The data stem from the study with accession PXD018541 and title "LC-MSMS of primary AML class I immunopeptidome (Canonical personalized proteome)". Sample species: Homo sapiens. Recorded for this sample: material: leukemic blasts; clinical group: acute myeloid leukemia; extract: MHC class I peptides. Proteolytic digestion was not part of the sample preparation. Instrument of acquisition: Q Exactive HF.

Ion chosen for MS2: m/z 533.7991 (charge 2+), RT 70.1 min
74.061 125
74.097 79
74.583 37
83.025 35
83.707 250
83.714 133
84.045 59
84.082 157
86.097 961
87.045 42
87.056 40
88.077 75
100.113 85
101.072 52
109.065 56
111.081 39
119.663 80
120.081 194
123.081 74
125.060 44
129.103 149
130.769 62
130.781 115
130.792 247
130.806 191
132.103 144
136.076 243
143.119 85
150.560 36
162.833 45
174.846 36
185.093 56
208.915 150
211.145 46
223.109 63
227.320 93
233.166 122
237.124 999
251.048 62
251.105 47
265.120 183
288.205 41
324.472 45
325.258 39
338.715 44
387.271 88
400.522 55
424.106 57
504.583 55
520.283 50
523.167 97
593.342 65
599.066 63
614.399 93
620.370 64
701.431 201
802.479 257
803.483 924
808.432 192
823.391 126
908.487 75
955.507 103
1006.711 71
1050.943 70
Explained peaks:
  132.103 y1
  288.205 y2
  387.271 y3
  614.399 y5
  701.431 y6
  802.479 y7
  265.120 b2
  74.061 a1
  237.124 a2
  86.097 immonium L/I
  87.056 immonium N
  136.076 immonium Y
Interpretation: TYTSNLVRL
How sure: almost certain
Modified residues: none; Matched intensity: 39%; Cleavages seen: 6 of 8; Protein's organism: Homo sapiens; Measured neutral mass: 1065.584 Da; Residues the ladder does not order: T1-Y2, N5-L6